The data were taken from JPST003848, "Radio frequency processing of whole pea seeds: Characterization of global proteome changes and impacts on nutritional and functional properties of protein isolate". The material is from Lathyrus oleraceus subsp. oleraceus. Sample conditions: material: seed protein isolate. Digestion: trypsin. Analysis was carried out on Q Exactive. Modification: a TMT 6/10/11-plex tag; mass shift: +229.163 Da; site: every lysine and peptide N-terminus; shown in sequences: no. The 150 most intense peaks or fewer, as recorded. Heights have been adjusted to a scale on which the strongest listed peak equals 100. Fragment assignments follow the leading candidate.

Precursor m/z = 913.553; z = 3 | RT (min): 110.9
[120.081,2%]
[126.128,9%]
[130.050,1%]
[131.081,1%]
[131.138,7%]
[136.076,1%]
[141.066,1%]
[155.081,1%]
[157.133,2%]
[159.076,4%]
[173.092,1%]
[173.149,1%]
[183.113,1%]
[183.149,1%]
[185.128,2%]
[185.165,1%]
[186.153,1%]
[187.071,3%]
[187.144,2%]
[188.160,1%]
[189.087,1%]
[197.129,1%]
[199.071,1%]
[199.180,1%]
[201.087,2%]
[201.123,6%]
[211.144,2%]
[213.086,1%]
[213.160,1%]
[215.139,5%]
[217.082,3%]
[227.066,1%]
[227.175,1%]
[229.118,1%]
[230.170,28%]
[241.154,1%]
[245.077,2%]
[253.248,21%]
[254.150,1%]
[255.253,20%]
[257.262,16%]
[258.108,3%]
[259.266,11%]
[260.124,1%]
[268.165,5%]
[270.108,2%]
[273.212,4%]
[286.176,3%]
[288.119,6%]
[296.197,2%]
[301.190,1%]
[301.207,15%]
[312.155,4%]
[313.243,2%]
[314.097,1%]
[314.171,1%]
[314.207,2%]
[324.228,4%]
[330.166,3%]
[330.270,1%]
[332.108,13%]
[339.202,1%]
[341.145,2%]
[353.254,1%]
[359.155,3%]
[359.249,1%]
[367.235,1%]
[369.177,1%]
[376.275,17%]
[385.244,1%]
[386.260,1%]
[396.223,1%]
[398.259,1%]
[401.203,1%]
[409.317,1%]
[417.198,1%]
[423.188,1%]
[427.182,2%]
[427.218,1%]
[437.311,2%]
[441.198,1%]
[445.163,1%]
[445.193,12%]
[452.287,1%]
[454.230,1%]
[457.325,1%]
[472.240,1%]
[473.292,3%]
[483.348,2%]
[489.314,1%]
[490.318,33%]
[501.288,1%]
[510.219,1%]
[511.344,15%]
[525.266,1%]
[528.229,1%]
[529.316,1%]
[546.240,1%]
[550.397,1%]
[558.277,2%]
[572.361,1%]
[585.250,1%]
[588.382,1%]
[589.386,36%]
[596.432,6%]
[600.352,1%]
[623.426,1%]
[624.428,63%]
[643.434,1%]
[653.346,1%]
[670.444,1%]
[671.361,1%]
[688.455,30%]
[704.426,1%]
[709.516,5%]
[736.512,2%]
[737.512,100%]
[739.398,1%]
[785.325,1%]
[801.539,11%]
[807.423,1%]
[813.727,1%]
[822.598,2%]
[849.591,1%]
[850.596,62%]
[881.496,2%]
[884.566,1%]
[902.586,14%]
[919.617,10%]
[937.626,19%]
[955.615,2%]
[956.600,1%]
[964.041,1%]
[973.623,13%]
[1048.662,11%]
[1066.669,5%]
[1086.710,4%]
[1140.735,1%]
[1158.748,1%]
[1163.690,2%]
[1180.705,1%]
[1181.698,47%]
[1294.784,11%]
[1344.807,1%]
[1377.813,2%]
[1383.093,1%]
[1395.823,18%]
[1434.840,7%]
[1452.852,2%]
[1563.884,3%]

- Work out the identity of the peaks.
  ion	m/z
y1 +K	376.275
y2 +N	490.318
y3 +V	589.386
y4 +V	688.455
y5 +L	801.539
y6 +T	902.586
y7 +A	973.623
y8 +L	1086.710
b1 +A	301.207
b2 +P	398.259
b3 +L	511.344
b4 +L	624.428
b5 +I	737.512
b6 +I	850.596
b7 +S	937.626
b8 +E	1066.669
b9 +D	1181.698
b10 +I	1294.784
b11 +T	1395.823
b12 +G	1452.852
y1-NH3	359.249
y2-NH3	473.292
y3-NH3	572.361
y4-H2O	670.444
y7-H2O	955.615
y7-NH3	956.600
b7-H2O	919.617
b8-H2O	1048.662
b9-H2O	1163.690
b11-H2O	1377.813
b12-H2O	1434.840
b13-H2O	1563.884
a1	273.212
a3	483.348
a4	596.432
a5	709.516
a6	822.598
int. TG-CO	131.081
int. TG-H2O	141.066
int. AT-H2O	155.081
int. AL-CO	157.133
int. TG	159.076
int. AT	173.092
int. IS-H2O	183.113
int. PL-CO	183.149
int. AL	185.128
int. LV-CO	185.165
int. GE	187.071
int. IT-CO	187.144
int. SE-CO	189.087
int. IT-H2O	197.129
int. SE-H2O	199.071
int. LL-CO	199.180
int. EA	201.087
int. IS	201.123
int. PL	211.144
int. LV	213.160
int. IT	215.139
int. SE	217.082
int. ED-H2O	227.066
int. LL	227.175
int. DI	229.118
int. ED	245.077
int. GEA	258.108
int. LAT-H2O	268.165
int. TGE-H2O	270.108
int. LAT	286.176
int. TGE	288.119
int. IIS-H2O	296.197
int. ISE-H2O	312.155
int. SED-H2O	314.097
int. EAL	314.171
int. IIS	314.207
int. PLL	324.228
int. ISE	330.166
int. SED	332.108
int. TGEA	359.155
int. ATLV	385.244
int. ITGE	401.203
int. PLLI	437.311
int. ISED	445.193
int. PLLII	550.397
cleaved tag	230.170
reporter	126.128
reporter	131.138

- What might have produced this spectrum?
  APLLIISEDITGEALATLVVNK (almost certain)

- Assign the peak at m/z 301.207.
  You are looking at b1 at m/z 301.207, which corresponds to the first residue (A), charge 1+.

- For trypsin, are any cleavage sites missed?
  Zero.